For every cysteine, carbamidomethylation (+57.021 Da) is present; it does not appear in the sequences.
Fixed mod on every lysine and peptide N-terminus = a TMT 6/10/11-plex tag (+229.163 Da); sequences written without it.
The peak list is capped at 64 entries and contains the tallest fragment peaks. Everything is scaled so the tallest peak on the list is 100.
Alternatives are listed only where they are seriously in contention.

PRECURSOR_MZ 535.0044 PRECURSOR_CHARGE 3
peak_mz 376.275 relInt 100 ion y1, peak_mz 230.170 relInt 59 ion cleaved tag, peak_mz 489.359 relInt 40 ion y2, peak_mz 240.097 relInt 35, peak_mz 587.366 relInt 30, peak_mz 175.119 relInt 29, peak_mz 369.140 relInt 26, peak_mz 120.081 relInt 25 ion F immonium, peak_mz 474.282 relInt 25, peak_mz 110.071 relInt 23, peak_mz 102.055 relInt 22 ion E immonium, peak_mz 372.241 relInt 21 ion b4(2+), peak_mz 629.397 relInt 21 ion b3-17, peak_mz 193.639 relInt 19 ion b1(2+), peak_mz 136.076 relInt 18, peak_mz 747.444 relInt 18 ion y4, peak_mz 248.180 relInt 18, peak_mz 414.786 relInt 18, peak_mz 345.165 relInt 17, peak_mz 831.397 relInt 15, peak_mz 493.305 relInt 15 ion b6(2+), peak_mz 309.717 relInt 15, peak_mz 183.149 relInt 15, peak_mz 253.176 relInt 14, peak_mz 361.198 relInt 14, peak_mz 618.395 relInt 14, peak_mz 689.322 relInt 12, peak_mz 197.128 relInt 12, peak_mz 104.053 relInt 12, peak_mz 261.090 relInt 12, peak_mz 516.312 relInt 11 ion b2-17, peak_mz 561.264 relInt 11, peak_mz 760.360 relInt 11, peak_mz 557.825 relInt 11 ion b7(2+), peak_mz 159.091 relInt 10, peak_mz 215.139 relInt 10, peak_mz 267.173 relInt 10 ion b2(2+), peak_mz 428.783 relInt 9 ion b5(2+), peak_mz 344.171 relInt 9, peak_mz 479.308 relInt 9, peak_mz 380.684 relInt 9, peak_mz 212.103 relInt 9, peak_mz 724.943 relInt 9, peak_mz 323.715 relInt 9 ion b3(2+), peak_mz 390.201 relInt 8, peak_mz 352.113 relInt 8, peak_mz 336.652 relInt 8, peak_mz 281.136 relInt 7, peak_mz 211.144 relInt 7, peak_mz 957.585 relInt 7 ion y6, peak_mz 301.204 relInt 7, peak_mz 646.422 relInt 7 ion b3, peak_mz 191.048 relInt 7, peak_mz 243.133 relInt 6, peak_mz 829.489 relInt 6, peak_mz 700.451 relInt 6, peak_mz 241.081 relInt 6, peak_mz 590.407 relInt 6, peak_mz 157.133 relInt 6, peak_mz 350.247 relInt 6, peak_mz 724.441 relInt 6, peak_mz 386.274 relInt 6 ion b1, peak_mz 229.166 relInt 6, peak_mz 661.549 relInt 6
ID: RFIPLEELK - high, 99%
Modified residues: only the fixed ones
Molecular formula: C70[13C]8H129N15[15N]2O18
Explained intensity: 42%
Backbone bonds with an ion: 8 of 8
Measured neutral mass: 1601.991 Da
Order not fixed by the main ion series: none

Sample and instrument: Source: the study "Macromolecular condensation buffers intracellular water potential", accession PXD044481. Material from Mus musculus was analysed. Recorded for this sample: material: primary lung fibroblasts; tmt channels: control, hypoosmotic, hyperosmotic, low temperature, high temperature (duplicates) mixed in one run. Enzyme: trypsin. The measurements used Q Exactive as the mass spectrometer and HCD for fragmentation.